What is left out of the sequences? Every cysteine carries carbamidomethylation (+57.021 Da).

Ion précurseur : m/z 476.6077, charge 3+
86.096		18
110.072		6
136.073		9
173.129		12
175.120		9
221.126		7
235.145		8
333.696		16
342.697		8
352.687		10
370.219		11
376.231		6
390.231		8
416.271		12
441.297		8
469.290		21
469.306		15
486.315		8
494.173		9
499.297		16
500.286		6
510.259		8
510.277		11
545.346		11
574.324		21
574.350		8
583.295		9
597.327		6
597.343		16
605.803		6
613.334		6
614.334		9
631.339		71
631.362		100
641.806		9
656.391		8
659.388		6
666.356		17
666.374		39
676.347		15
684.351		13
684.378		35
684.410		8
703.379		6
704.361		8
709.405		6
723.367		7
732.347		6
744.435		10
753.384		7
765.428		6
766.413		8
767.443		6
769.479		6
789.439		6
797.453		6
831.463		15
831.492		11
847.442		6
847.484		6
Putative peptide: RVGGVQSLGGTGALR (99%)
Mods: none; Chemical formula: C59H106N22O19; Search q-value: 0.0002; Source protein: Aspartate aminotransferase, cytoplasmic (GOT1, P17174); Taxon: Homo sapiens; Order not shown by the fragments: R1-G4, G10-L14
Labelled peaks:
mz,ion
86.096,Imm-L/I
175.120,y1
235.145,b5^2
342.697,b7^2
370.219,b4
390.231,b8-H2O^2
469.290,b5
499.297,y5-H2O
500.286,y5-NH3
574.324,y6
597.343,b6
613.334,y7-H2O
614.334,y7-NH3
631.362,y7
666.374,b7-H2O
684.378,b7
744.435,y8
797.453,b8
831.463,y9

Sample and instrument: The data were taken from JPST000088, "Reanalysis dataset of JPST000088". The sample comes from Homo sapiens. Raw data were re-searched with three search engines and a combined score under target-decoy FDR control. Runs are repeated analyses of the same fibroblast line, with no experimental groups. Enzyme: trypsin. Spectra were acquired on TripleTOF 5600.